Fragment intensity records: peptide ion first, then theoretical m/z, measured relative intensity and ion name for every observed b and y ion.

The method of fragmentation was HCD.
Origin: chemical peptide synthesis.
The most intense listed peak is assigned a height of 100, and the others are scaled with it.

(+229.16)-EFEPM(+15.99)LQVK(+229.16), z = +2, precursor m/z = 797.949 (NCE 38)
359.213 (73.00) b(1)
376.276 (66.99) y(1)
475.344 (36.01) y(2)
480.791 (3.00) y(6)++
506.281 (45.00) b(2)
603.403 (25.00) y(3)
635.324 (100.00) b(3)
716.487 (18.01) y(4)
732.377 (10.00) b(4)
879.412 (3.00) b(5)
960.575 (6.00) y(6)
992.496 (2.00) b(6)
1120.555 (2.00) b(7)

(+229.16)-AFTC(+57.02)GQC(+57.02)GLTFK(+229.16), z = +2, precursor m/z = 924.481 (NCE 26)
301.207 (58.01) b(1)
376.276 (100.00) y(1)
448.276 (45.00) b(2)
523.344 (42.99) y(2)
549.323 (26.00) b(3)
624.392 (42.99) y(3)
709.354 (23.00) b(4)
766.376 (17.00) b(5)
794.497 (22.00) y(5)
894.434 (33.01) b(6)
954.528 (39.99) y(6)
1054.465 (18.01) b(7)
1111.486 (10.00) b(8)
1139.608 (38.99) y(8)
1224.570 (28.00) b(9)
1299.639 (35.01) y(9)
1325.618 (31.01) b(10)
1400.686 (39.99) y(10)
1472.686 (31.01) b(11)
1547.755 (37.99) y(11)

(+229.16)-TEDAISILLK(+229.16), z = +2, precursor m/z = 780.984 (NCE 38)
331.218 (25.00) b(1)
376.276 (93.02) y(1)
460.260 (22.00) b(2)
489.360 (47.00) y(2)
575.287 (100.00) b(3)
602.444 (40.99) y(3)
646.325 (47.00) b(4)
715.528 (12.00) y(4)
759.409 (32.01) b(5)
802.560 (33.01) y(5)
846.441 (34.01) b(6)
915.644 (8.00) y(6)
959.525 (17.00) b(7)
986.681 (18.01) y(7)
1072.609 (20.00) b(8)
1101.708 (6.00) y(8)
1185.693 (8.00) b(9)
1230.751 (3.00) y(9)

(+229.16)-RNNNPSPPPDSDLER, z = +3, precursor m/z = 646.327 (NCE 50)
175.119 (100.00) y(1)
193.639 (10.00) b(1)++
250.661 (14.00) b(2)++
304.162 (13.00) y(2)
307.682 (32.01) b(3)++
364.704 (72.02) b(4)++
386.271 (15.00) b(1)
413.230 (34.01) b(5)++
417.246 (83.98) y(3)
456.746 (17.00) b(6)++
464.722 (7.00) y(8)++
500.314 (10.00) b(2)
505.272 (3.00) b(7)++
532.273 (5.00) y(4)
614.357 (28.00) b(3)
619.305 (68.99) y(5)
659.839 (1.00) b(10)++
728.400 (56.01) b(4)
734.332 (24.00) y(6)
825.453 (6.00) b(5)
831.384 (49.00) y(7)
912.485 (4.00) b(6)
928.437 (22.00) y(8)
1025.490 (11.00) y(9)
1112.522 (2.00) y(10)
1209.575 (2.00) y(11)

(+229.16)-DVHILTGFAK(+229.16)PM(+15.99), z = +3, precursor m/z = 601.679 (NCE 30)
166.053 (6.00) y(1)
263.106 (95.02) y(2)
291.166 (99.02) b(3)++
310.686 (3.00) y(3)++
345.197 (10.00) b(1)
346.204 (2.00) y(4)++
347.708 (100.00) b(4)++
404.250 (42.99) b(5)++
419.738 (2.00) y(5)++
444.266 (13.00) b(2)
448.249 (1.00) y(6)++
454.774 (21.00) b(6)++
483.285 (27.00) b(7)++
498.773 (2.00) y(7)++
555.315 (1.00) y(8)++
556.819 (9.00) b(8)++
581.324 (70.02) b(3)
592.337 (8.00) b(9)++
620.364 (12.00) y(3)
691.401 (16.00) y(4)
694.409 (17.00) b(4)
770.966 (54.98) b(10)++
807.493 (5.00) b(5)
838.469 (6.00) y(5)
895.491 (13.00) y(6)
908.540 (1.00) b(6)
965.562 (1.00) b(7)
996.539 (16.00) y(7)
1109.623 (5.00) y(8)

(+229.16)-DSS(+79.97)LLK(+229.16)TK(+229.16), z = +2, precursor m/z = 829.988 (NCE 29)
345.197 (87.01) b(1)
376.276 (98.00) y(1)
432.229 (25.00) b(2)
474.336 (11.00) y(4)++
477.323 (91.02) y(2)
530.878 (37.99) y(5)++
591.830 (23.00) b(6)++
657.894 (100.00) y(7)++
825.396 (29.00) b(5)
834.581 (72.02) y(3)
947.665 (32.01) y(4)
1060.749 (66.99) y(5)
1182.654 (23.00) b(6)
1314.780 (24.00) y(7)

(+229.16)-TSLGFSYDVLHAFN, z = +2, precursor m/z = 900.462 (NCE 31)
133.061 (3.00) y(1)
280.129 (2.00) y(2)
331.218 (8.00) b(1)
351.166 (2.00) y(3)
418.250 (6.00) b(2)
488.225 (42.99) y(4)
531.334 (11.00) b(3)
588.355 (8.00) b(4)
601.309 (9.00) y(5)
700.378 (5.00) y(6)
725.382 (100.00) b(11)++
735.424 (18.99) b(5)
760.901 (89.01) b(12)++
815.405 (1.00) y(7)
822.456 (11.00) b(6)
834.435 (25.00) b(13)++
985.519 (4.00) b(7)
1100.546 (42.99) b(8)
1199.615 (34.01) b(9)
1269.590 (1.00) y(11)
1312.699 (48.00) b(10)

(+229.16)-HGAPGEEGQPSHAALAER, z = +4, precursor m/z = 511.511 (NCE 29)
175.119 (11.00) y(1)
184.118 (5.00) b(1)++
212.629 (12.00) b(2)++
248.147 (13.00) b(3)++
325.185 (7.00) b(5)++
367.229 (6.00) b(1)
375.199 (6.00) y(3)
384.212 (13.00) y(7)++
389.706 (6.00) b(6)++
424.251 (24.00) b(2)
454.227 (3.00) b(7)++
476.254 (32.01) y(9)++
488.283 (5.00) y(4)
495.288 (100.00) b(3)
516.918 (60.99) y(15)+++
559.320 (15.00) y(5)
568.794 (10.00) y(11)++
630.357 (20.00) y(6)
633.315 (13.00) y(12)++
649.362 (5.00) b(5)
697.837 (6.00) y(13)++
726.347 (24.00) y(14)++
767.416 (6.00) y(7)
774.874 (11.00) y(15)++
778.405 (4.00) b(6)
854.448 (5.00) y(8)
951.501 (34.01) y(9)

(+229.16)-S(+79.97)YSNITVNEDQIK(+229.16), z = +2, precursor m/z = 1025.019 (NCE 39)
376.276 (100.00) y(1)
397.169 (18.99) b(1)
489.360 (31.01) y(2)
617.418 (41.99) y(3)
732.445 (13.00) y(4)
761.307 (6.00) b(4)
861.488 (5.00) y(5)
874.391 (2.00) b(5)
975.531 (16.00) y(6)
1074.599 (6.00) y(7)
1175.647 (8.00) y(8)
1288.731 (2.00) y(9)
1402.774 (1.00) y(10)
1489.806 (1.00) y(11)

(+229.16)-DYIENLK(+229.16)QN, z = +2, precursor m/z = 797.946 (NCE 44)
261.119 (1.00) y(2)
345.197 (100.00) b(1)
508.260 (41.99) b(2)
618.377 (3.00) y(3)
621.345 (15.00) b(3)
667.890 (1.00) b(7)++
731.461 (2.00) y(4)
750.387 (16.00) b(4)
864.430 (14.00) b(5)
977.514 (3.00) b(6)